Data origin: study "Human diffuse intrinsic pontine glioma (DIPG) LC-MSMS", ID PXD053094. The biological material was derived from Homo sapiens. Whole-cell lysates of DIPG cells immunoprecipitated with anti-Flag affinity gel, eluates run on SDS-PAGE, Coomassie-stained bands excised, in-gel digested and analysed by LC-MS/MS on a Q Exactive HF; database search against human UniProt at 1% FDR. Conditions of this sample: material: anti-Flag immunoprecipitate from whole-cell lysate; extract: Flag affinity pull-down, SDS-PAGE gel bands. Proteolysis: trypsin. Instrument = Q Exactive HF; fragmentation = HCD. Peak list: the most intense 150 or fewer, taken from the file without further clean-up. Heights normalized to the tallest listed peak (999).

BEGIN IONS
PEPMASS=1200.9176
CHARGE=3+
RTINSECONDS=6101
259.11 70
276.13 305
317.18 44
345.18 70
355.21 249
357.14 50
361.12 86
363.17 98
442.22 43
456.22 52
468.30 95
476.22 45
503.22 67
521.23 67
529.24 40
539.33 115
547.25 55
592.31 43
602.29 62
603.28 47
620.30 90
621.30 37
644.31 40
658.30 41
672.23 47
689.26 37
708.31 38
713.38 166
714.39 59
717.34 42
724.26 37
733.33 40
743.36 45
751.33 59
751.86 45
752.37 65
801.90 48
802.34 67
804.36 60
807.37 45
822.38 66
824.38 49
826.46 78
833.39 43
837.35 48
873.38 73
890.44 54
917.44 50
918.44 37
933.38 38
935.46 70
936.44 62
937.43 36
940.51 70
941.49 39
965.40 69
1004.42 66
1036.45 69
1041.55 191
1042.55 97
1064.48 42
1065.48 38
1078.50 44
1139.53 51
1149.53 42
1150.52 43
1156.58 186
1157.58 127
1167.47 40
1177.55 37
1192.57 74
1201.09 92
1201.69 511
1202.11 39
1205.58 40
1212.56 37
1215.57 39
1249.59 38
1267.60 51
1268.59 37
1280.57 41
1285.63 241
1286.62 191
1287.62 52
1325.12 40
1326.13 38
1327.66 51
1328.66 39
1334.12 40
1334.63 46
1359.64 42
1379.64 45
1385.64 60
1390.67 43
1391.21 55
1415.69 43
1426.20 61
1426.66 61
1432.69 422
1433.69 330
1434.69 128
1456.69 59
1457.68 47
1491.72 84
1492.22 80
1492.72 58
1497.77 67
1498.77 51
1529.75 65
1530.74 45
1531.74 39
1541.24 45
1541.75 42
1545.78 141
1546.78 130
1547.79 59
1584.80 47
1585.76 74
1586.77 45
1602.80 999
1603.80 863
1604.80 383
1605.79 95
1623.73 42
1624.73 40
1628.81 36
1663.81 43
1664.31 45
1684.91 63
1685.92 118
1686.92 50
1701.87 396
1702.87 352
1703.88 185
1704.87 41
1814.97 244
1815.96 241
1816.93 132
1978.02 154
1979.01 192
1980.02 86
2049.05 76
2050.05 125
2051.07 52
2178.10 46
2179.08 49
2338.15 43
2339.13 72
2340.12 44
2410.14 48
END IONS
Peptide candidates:
#1 FQSSAVMALQEAC(cam)EAYLVGLFEDTNLC(pam)AIHAK, probability 0.90
Modifications: carbamidomethylation on C13 and propionamide on C27 | Chemical formula: C158H246N40O50S3 | Calculated monoisotopic mass: 3599.7099 Da | Precursor mass error: +5.9 ppm | Source protein: Histone H3.1 (H3C1, P68431) | Position in protein: 85-116 | Precursor neutral mass: 3599.731 Da
Peaks accounted for: y3 at 355.21, y4 at 468.30, y5 at 539.33, y6 at 713.38, y7 at 826.46, y8 at 940.51, y9 at 1041.55, y10 at 1156.58, y11 at 1285.63, y12 at 1432.69, y13 at 1545.78, y14 at 1602.80, y14 2+ at 801.90, y15 at 1701.87, y16 at 1814.97, y17 at 1978.02, y18 at 2049.05, y19 at 2178.10, y20 at 2338.15, b2 at 276.13, b3 at 363.17, b5 at 521.23, b6 at 620.30, b8 at 822.38, b9 at 935.46, b11 at 1192.57, b15 at 1623.73, y11-H2O at 1267.60, y14-H2O at 1584.80, y14-NH3 at 1585.76, y23-NH3 2+ at 1325.12, b2-NH3 at 259.11, b5-H2O at 503.22, b6-H2O at 602.29, b6-NH3 at 603.28, b7-H2O at 733.33, a6 at 592.31, internal SSAV at 345.18, internal EAC(cam) at 361.12, y6 iso1 at 714.39, y9 iso1 at 1042.55, y10 iso1 at 1157.58, y11-H2O iso1 at 1268.59, y11 iso1 at 1286.62, y11 iso2 at 1287.62, y12 iso1 at 1433.69, y12 iso2 at 1434.69, y13 iso1 at 1546.78, y13 iso2 at 1547.79, y14-NH3 iso1 at 1586.77, y14 iso1 at 1603.80, y14 iso2 at 1604.80, y14 iso3 at 1605.79, b15 iso1 at 1624.73, y15 iso1 at 1702.87, y15 iso2 at 1703.88, y15 iso3 at 1704.87, y17 iso1 at 1979.01, y17 iso2 at 1980.02, y18 iso1 at 2050.05